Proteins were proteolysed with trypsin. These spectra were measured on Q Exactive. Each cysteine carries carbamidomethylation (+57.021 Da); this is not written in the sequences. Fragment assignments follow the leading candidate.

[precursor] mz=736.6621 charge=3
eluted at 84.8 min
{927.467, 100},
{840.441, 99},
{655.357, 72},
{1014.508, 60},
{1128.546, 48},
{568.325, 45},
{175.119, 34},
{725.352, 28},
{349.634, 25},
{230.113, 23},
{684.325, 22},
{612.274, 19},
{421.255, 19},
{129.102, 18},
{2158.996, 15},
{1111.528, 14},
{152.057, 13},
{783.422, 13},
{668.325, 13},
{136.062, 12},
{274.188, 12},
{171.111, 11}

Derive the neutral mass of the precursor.
Subtract 1.00728 from the m/z and multiply the result by 3: 2206.964 Da.

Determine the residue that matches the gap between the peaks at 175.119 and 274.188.
gap=99.069; residue=valine (V); residue mass=99.068

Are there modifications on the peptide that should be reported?
Yes, specifically phosphorylation on S3.

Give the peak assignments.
{"175.119": "y1", "274.188": "y2", "421.255": "y3", "568.325": "y4", "655.357": "y5", "783.422": "y6", "840.441": "y7", "927.467": "y8", "1014.508": "y9", "1128.546": "y10", "230.113": "b2", "1111.528": "y10-NH3", "684.325": "y12-H2O^2", "612.274": "b6-H3PO4", "725.352": "b7-H3PO4"}

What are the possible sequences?
  TQS(+79.97)QQGLQENSSGQSFFVR [95%]

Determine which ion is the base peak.
The m/z 927.467 peak is y8, meaning the last 8 residues (SGQSFFVR), charge 1+.

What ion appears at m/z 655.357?
Peak at m/z 655.357, assigned y5: the last 5 residues (SFFVR), charge 1+.

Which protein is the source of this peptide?
B-cell receptor CD22 (CD22, P20273), residues 715 to 733.